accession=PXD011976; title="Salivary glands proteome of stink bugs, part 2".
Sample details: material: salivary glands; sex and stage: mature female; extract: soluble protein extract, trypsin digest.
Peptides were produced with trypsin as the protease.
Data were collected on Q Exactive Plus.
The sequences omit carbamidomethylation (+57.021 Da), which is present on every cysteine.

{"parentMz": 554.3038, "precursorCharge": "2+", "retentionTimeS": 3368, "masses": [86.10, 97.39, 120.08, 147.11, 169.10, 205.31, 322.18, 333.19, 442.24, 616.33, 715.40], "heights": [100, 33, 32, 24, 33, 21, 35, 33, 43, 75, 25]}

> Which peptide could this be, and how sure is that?
(pyro)-QIPAVPWWK 99%

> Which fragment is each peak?
Imm-L/I (86.10), y1 (147.11), int PA (169.10), b3 (322.18), y2 (333.19), y7++ (442.24), y4 (616.33), y5 (715.40)

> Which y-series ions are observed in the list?
y1, y2, y4, y5 and y7.

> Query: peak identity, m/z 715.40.
What appears at m/z 715.40 is y5, namely the last 5 residues (VPWWK), charge 1+.